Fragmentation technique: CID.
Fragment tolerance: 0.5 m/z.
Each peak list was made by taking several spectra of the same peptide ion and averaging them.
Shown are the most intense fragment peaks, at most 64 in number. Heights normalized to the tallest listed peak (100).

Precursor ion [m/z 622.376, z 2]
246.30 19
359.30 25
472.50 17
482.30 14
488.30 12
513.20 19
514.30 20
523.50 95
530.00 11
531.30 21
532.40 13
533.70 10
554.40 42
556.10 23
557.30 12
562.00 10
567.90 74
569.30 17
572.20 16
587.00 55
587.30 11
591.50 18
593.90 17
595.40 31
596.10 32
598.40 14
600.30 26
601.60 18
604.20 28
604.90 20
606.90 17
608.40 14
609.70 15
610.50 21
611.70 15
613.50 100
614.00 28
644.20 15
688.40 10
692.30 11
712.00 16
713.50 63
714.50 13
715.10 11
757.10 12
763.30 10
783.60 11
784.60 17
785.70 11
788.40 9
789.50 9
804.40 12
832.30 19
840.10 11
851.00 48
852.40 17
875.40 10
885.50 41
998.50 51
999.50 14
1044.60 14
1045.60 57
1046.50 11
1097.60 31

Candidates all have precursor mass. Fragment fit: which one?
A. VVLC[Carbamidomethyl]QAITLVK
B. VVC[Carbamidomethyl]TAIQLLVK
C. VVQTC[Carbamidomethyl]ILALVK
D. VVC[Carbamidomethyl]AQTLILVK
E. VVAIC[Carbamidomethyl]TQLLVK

Choice B (VVC[Carbamidomethyl]TAIQLLVK). For the b and y ions, the match counts are 11 for A, 13 for B, 7 for C, 8 for D and 10 for E.

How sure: 99%
Annotation:
* 246.30 = y2
* 359.30 = y3
* 472.50 = y4
* 600.30 = y5
* 713.50 = y6
* 784.60 = y7
* 1045.60 = y9
* 523.50 = y9^2
* 531.30 = b5
* 998.50 = b9
* 1097.60 = b10
* 513.20 = b5-H2O
* 885.50 = y8 or b8
* 613.50 = prec-H2O^2
* 714.50 = y6 iso1
* 999.50 = b9 iso1
* 1046.50 = y9 iso1